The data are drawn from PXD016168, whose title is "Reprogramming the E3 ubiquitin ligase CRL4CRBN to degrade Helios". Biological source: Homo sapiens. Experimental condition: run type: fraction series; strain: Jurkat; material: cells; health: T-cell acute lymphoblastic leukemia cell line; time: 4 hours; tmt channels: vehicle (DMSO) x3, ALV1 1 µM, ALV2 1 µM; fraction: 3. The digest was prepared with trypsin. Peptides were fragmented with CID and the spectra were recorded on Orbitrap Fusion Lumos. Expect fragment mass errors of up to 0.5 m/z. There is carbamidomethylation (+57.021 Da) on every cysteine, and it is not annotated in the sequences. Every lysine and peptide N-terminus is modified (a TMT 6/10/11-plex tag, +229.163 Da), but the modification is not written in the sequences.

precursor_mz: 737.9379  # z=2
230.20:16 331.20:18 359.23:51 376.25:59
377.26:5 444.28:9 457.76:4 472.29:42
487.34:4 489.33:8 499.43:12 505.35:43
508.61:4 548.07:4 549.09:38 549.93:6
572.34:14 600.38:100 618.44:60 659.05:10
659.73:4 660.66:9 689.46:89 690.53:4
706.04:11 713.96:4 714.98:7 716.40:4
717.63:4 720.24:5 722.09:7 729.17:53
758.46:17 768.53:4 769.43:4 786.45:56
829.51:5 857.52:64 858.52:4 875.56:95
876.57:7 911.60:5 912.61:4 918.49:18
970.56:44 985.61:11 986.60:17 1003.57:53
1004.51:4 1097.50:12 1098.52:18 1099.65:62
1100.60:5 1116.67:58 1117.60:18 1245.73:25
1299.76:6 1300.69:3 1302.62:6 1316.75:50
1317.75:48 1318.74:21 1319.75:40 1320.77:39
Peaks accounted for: 331.20 -> a1; 359.23 -> b1; 376.25 -> y1; 377.26 -> y1 isotope; 444.28 -> a2; 472.29 -> b2; 487.34 -> y2-H2O; 505.35 -> y2; 572.34 -> a3; 600.38 -> b3; 618.44 -> y3; 689.46 -> y4; 690.53 -> y4 isotope; 729.17 -> parent-H2O^2; 758.46 -> a4; 768.53 -> b4-H2O; 769.43 -> b4-NH3; 786.45 -> b4; 829.51 -> a5; 857.52 -> b5; 875.56 -> y5; 876.57 -> y5 isotope; 970.56 -> b6; 985.61 -> y6-H2O; 986.60 -> y6-NH3; 1003.57 -> y6; 1004.51 -> y6 isotope; 1099.65 -> b7; 1100.60 -> b7 isotope; 1116.67 -> y7; 1117.60 -> y7 isotope
Best match: ELQWALEK (0.99)
Mods: only the fixed ones
Formula: C63[13C]8H113N13[15N]2O18
Calculated mass: 1473.8597 Da
Intensity explained: 70%
Backbone bonds with an ion: 7 of 7
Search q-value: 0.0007
Protein match: A-kinase anchor protein 9 (AKAP9, Q99996)
Location: 3219-3226
Organism: Homo sapiens